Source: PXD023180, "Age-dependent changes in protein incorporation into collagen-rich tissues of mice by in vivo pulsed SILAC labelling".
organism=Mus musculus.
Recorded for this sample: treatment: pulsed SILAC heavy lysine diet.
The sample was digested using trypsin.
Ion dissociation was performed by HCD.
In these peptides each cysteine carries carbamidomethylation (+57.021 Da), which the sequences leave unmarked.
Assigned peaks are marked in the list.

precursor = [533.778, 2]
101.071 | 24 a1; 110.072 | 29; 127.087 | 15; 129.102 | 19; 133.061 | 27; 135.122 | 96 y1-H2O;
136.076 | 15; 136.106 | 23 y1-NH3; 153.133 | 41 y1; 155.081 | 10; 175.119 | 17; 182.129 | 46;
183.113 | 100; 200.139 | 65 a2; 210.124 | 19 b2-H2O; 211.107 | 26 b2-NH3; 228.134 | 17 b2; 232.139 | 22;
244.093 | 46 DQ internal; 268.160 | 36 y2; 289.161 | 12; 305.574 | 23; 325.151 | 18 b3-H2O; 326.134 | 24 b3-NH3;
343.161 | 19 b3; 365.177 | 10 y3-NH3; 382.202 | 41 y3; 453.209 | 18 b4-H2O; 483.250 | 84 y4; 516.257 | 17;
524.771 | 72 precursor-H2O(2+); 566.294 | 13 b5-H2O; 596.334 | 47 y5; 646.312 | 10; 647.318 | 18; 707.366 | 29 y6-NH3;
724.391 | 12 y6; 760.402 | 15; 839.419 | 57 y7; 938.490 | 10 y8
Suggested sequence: QVDQLTNDK[Label:13C(6)]
Certainty: secure, 99%
Modified residues: a heavy SILAC label on K9; Chemical formula: C37[13C]6H73N13O18; Calculated monoisotopic mass: 1065.5398 Da; Share of listed intensity explained: 68%; Cleavages seen: 8 of 8; Observed mass: 1065.541 Da; Stretches of unproven order: none